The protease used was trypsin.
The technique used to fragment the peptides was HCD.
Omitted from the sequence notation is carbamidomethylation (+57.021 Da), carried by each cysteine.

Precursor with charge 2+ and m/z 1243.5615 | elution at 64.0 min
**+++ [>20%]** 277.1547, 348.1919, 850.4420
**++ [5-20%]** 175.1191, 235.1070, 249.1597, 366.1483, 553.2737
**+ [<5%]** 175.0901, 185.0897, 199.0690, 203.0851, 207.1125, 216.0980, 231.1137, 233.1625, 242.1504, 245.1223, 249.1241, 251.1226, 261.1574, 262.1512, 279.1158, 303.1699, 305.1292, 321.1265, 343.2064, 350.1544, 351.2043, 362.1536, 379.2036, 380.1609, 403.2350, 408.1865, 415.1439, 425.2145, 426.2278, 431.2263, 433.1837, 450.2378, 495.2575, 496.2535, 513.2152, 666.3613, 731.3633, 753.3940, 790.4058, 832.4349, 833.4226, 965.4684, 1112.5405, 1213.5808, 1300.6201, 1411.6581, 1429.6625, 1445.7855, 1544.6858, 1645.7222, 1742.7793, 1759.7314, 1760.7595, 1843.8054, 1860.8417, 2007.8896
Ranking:
  IYAMFTNTDESTFDPSIGAYSR, near certain
Mods: none; Molecular formula: C110H160N26O38S; Intensity explained: 89%; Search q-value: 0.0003; Measured neutral mass: 2485.108 Da
Peak identities:
internal AM-CO: 175.0901
y1: 175.1191
internal AM: 203.0851
internal YA-CO: 207.1125
internal TN: 216.0980
internal FT-H2O: 231.1137
internal YA: 235.1070
internal IGA: 242.1504
y2-NH3: 245.1223
internal FT: 249.1241
a2: 249.1597
internal MF-CO: 251.1226
y2: 262.1512
b2: 277.1547
internal MF: 279.1158
b3: 348.1919
internal AMF: 350.1544
internal MFT-H2O: 362.1536
internal YAM: 366.1483
internal MFT: 380.1609
y3-NH3: 408.1865
y3: 425.2145
y4: 496.2535
internal YAMF: 513.2152
y5: 553.2737
y6: 666.3613
y7: 753.3940
y8-H2O: 832.4349
y8-NH3: 833.4226
y8: 850.4420
y9: 965.4684
y10: 1112.5405
y11: 1213.5808
y12: 1300.6201
y13-H2O: 1411.6581
y13: 1429.6625
y14: 1544.6858
y15: 1645.7222
y17-NH3: 1843.8054
y17: 1860.8417
y18: 2007.8896